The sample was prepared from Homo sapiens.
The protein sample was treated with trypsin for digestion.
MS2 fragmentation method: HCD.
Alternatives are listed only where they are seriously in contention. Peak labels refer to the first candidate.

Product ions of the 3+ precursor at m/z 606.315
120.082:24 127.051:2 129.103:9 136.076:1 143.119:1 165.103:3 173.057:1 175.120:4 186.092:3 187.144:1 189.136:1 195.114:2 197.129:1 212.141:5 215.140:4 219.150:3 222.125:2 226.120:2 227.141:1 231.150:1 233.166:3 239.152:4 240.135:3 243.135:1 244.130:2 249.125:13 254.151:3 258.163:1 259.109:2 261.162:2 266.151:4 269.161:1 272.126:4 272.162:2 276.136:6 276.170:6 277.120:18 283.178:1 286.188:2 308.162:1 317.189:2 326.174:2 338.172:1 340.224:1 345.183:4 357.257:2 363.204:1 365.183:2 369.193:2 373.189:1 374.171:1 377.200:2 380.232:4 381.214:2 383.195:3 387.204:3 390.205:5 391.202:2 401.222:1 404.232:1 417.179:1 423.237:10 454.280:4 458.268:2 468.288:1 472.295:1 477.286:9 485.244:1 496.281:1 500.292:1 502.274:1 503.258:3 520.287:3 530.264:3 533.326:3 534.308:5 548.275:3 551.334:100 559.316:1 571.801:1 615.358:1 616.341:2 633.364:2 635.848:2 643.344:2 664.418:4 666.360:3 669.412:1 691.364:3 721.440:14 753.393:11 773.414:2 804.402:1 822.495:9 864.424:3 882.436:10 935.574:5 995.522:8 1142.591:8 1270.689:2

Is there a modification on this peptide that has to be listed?
Nope.

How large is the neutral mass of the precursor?
From (m/z − 1.00728) × 3 we get 1815.923 Da.

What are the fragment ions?
175.120 -> y1; 276.170 -> y2; 423.237 -> y3; 551.334 -> y4; 666.360 -> y5; 753.393 -> y6; 377.200 -> y6^2; 882.436 -> y7; 995.522 -> y8; 1142.591 -> y9; 571.801 -> y9^2; 1270.689 -> y10; 635.848 -> y10^2; 773.414 -> y12^2; 173.057 -> b2; 272.126 -> b3; 533.326 -> y4-H2O; 534.308 -> y4-NH3; 864.424 -> y7-H2O; 691.364 -> y11-NH3^2; 804.402 -> b7-H2O; 244.130 -> a3; 215.140 -> internal IE-CO; 233.166 -> internal FI-CO; 243.135 -> internal IE; 249.125 -> internal FT; 261.162 -> internal FI; 276.136 -> internal FQ; 390.205 -> internal FIE; 391.202 -> internal DKF; 404.232 -> internal FQK; 120.082 -> imm. F

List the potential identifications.
- GDVFQKFIESDKFTR [99%]

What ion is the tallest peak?
mz=551.334; ion=y4; description=the last 4 residues (KFTR), charge 1+

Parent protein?
Beta-adrenergic receptor kinase 1 (GRK2, P25098), residues 159 to 173.

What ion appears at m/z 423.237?
The signal at m/z 423.237 is annotated y3: the last 3 residues (FTR), charge 1+.

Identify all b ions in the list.
b2 and b3.